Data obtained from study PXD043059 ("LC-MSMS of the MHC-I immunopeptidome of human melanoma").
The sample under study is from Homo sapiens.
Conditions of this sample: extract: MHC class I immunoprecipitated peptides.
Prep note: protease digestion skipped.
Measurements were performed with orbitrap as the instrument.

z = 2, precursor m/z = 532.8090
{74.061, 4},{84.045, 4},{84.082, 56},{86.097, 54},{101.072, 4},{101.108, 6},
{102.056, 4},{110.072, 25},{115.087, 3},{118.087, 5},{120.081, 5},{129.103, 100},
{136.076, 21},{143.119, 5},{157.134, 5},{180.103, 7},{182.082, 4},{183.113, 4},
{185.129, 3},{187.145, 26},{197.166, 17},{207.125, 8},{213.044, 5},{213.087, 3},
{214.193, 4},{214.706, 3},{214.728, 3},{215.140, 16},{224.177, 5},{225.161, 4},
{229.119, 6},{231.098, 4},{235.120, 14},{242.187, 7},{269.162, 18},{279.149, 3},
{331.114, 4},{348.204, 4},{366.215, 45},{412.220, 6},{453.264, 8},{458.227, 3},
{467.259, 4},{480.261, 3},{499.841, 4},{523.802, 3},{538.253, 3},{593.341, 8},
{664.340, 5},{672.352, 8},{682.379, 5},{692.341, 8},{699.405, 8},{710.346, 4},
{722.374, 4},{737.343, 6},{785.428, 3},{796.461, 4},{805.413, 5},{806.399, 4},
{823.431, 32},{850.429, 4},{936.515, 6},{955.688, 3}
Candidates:
- KITELNPHL (very strong, 99%)
Molecular formula: C48H81N13O14; Calculated monoisotopic mass: 1063.6026 Da; Explained intensity: 50%; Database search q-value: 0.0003; Neutral mass: 1063.603 Da
Identified fragments:
84.082 immonium K-NH3
86.097 immonium L/I
366.215 y3
823.431 y7
110.072 immonium H
269.162 y2
699.405 b6
593.341 y5
242.187 b2
412.220 y7++
936.515 y8
101.108 a1
805.413 y7-H2O
682.379 b6-NH3
224.177 b2-H2O
348.204 y3-H2O
214.193 a2
806.399 y7-NH3
102.056 immonium E
796.461 b7
74.061 immonium T
467.259 b8++
225.161 b2-NH3
722.374 y6
84.045 immonium E-H2O
523.802 prec-H2O++
480.261 y4
458.227 int TELN